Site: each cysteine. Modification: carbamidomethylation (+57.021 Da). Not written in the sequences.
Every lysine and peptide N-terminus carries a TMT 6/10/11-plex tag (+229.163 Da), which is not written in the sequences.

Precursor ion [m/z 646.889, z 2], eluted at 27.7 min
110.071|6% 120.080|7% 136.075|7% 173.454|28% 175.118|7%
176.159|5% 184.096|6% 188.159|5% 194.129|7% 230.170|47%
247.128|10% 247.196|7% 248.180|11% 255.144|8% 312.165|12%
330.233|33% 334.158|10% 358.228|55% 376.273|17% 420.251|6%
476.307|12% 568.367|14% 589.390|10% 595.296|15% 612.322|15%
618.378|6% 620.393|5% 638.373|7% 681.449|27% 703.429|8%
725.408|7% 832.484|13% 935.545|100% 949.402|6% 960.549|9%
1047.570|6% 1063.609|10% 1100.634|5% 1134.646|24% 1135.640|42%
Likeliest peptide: QPIIPWGPR (98%)
Chemical formula: C59[13C]4H98N15[15N]O13
Monoisotopic mass: 1291.7604 Da
Matched intensity: 55%
Order not shown by the fragments: P2-I3, P5-P8
Interpreted peaks: 175.118 = y1 | 230.170 = intact tag | 255.144 = y2-NH3 | 312.165 = y3-NH3 | 330.233 = a1 | 358.228 = b1 | 568.367 = b3 | 595.296 = y5-NH3 | 612.322 = y5 | 638.373 = prec-NH3 2+ | 681.449 = b4 | 725.408 = y6 | 935.545 = y8 | 1100.634 = b8-H2O

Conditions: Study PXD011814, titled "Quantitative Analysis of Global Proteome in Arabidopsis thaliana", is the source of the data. Origin (species): Arabidopsis thaliana. Recorded for this sample: material: seedling. The digestion used trypsin. Precursors were fragmented using HCD; instrument: Q Exactive.